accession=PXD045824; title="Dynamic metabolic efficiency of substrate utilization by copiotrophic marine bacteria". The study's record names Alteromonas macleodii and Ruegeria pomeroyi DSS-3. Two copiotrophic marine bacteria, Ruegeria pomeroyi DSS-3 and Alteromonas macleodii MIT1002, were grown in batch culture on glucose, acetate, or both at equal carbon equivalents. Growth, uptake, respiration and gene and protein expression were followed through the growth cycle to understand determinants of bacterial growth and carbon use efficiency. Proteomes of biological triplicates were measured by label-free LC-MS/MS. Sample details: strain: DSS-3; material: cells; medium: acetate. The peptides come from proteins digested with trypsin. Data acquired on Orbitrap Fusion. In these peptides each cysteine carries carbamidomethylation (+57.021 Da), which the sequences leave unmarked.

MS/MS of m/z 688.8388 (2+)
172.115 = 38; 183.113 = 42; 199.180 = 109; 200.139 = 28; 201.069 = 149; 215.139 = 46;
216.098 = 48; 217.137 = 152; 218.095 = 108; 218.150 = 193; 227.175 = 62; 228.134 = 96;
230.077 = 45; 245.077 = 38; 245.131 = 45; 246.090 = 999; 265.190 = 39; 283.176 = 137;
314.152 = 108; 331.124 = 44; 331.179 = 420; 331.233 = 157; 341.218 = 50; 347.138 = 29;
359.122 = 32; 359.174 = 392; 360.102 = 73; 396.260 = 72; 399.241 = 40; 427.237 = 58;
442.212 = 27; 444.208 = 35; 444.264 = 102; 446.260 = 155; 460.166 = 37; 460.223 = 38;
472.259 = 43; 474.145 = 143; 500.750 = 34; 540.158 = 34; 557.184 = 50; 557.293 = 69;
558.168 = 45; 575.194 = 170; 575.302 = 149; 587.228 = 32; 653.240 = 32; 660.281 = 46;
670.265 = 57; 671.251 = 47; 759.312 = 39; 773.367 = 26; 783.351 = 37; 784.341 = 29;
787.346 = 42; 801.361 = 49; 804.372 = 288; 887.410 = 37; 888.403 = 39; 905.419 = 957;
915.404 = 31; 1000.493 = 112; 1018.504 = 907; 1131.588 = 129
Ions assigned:
ion	m/z
y2 +AK	218.150
y3 +I	331.233
y4 +D	446.260
y5 +E	575.302
y7 +ND	804.372
y8 +T	905.419
y9 +L	1018.504
y10 +I	1131.588
b3 +GGM	246.090
b4 +I	359.174
b5 +L	472.259
y2-H2O	200.139
y5-H2O	557.293
y7-NH3	787.346
y8-H2O	887.410
y8-H2O²⁺	444.208
y9-H2O	1000.493
y9-H2O²⁺	500.750
a3	218.095
a4	331.179
a5	444.264
internal IL-CO	199.180
internal LT	215.139
internal TN	216.098
internal MI-CO	217.137
internal IL	227.175
internal ND	230.077
internal DE	245.077
internal MI	245.131
internal TND	331.124
internal NDE	359.122
internal DED	360.102
internal TNDE	460.166
internal NDED	474.145
Match: GGMILTNDEDIAK (high)
Molecular formula: C57H97N15O22S
Precursor error: -1.7 ppm
Matched intensity: 79%
Bond coverage: 8 of 12
Protein: Serine hydroxymethyltransferase (glyA1, Q5LPA8)
Order taken from the database: G1-M3, N7-D8, A12-K13